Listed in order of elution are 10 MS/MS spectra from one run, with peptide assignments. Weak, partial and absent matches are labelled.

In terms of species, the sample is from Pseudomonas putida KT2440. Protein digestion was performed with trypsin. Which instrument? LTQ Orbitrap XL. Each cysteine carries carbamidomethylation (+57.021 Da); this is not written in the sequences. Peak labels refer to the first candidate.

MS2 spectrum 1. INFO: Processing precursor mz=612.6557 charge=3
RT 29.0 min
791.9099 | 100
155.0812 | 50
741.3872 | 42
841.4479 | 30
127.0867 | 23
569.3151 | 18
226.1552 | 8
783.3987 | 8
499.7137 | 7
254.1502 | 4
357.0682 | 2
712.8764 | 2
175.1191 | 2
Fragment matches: 127.0867 is a2+; 155.0812 is b2+; 175.1191 is y1+; 226.1552 is a3+; 254.1502 is b3+; 712.8764 is y12++; 741.3872 is y13++; 783.3987 is y14-NH3++; 791.9099 is y14++; 841.4479 is y15++
Peptide call: GPVTGNNISHANNKTRR - 90%
Cleavages seen: 5 of 16
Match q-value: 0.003
Observed mass: 1834.945 Da

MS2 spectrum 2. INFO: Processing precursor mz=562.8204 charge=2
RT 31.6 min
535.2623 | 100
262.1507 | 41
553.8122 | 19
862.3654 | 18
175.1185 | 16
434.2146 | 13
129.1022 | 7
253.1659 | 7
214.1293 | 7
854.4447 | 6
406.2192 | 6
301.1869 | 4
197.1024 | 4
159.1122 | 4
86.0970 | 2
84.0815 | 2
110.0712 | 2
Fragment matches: no ion series assigned
Peptide call: unknown
Observed mass: 1123.626 Da

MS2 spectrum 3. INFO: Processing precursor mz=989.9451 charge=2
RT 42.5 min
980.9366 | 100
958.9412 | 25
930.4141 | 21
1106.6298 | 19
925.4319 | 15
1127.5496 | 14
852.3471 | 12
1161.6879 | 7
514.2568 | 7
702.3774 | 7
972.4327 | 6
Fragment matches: 514.2568 is b4+; 852.3471 is y7+; 925.4319 is y15++; 930.4141 is b15++; 980.9366 is parent-H2O++; 1127.5496 is b9+
Peptide call: ELRDRVNEDEHEEAHT - 80%; or something unlisted - 20%
Observed mass: 1977.876 Da

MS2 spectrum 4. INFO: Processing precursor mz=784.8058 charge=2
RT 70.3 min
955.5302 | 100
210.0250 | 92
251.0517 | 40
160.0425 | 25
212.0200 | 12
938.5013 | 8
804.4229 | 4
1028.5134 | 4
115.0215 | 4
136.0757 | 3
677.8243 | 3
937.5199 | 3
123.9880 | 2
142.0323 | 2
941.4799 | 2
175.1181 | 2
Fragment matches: no ion series assigned
Peptide call: no reliable match
Observed mass: 1567.597 Da

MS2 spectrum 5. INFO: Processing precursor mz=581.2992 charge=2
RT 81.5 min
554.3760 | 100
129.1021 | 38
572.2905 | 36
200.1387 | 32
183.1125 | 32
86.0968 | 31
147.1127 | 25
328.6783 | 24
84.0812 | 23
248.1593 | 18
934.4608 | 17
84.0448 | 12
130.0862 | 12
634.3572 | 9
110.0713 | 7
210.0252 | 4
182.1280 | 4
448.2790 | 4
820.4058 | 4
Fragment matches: 84.0448 is E-H2O immonium; 84.0812 is K-NH3 immonium; 129.1021 is y1-H2O+; 130.0862 is y1-NH3+; 147.1127 is y1+; 200.1387 is a2+; 248.1593 is y2+; 448.2790 is y4+; 572.2905 is parent-H2O++; 634.3572 is y5+; 820.4058 is y7+; 934.4608 is y8+
Peptide call: QVNGEWTVTK - 50%; or QVDGQWTVTK - 45%
More than one peptide fits the precursor and some of the fragments.
Observed mass: 1160.584 Da

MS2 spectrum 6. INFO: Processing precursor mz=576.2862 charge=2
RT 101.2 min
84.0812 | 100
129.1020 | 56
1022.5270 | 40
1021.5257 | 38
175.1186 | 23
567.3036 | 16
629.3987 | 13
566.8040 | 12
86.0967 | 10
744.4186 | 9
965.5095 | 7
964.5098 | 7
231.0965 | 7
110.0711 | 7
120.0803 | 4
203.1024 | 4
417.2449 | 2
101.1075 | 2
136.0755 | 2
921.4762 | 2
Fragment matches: no ion series assigned
Peptide call: unidentified
Observed mass: 1150.558 Da

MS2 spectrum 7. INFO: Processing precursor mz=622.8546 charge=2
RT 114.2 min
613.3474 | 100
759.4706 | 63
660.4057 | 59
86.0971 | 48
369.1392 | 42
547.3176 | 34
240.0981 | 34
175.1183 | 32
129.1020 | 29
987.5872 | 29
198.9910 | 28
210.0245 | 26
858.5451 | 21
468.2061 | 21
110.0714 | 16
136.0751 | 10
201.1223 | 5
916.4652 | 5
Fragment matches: no ion series assigned
Peptide call: no peptide assigned
Observed mass: 1243.695 Da

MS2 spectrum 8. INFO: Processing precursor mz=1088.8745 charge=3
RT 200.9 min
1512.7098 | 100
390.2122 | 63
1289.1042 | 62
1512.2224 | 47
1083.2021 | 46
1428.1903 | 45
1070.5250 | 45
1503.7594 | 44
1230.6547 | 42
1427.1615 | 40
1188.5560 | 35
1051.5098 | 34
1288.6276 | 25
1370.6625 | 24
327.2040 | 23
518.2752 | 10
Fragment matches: 390.2122 is y3+; 518.2752 is y4+; 1083.2021 is parent-NH3+++; 1188.5560 is y22++; 1230.6547 is y11+; 1288.6276 is y24++; 1427.1615 is y26++; 1503.7594 is y13+; 1512.2224 is y28++
Peptide call: IKGINYSISSACATSAHCIGTALEQIQWGK - 45%; or IKGLNYSISSACATSAHCIGTALEQIQWGK - 45%
These differ only by I and L, which have the same mass.
Observed mass: 3263.602 Da

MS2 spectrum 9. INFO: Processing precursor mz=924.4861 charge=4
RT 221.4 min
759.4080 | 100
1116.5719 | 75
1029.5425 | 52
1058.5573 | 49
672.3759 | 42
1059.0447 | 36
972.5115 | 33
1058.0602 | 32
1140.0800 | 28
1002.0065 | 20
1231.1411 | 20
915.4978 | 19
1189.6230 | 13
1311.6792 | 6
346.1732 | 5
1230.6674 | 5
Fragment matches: 672.3759 is y7+; 759.4080 is y8+; 915.4978 is y10+; 972.5115 is y11+; 1029.5425 is y12+; 1059.0447 is b18++; 1116.5719 is y13+
Peptide call: MVVRQPLELTESTEKFDIYVTVSGGGVSGQAGAIR - 60%; or something unlisted - 40%
Observed mass: 3693.915 Da

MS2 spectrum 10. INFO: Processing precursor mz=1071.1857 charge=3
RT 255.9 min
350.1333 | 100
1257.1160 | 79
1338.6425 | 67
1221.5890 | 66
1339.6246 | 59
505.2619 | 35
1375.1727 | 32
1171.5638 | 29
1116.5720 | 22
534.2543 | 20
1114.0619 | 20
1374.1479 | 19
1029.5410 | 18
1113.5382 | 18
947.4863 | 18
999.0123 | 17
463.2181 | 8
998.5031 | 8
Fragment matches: no ion series assigned
Peptide call: unidentified
Observed mass: 3210.535 Da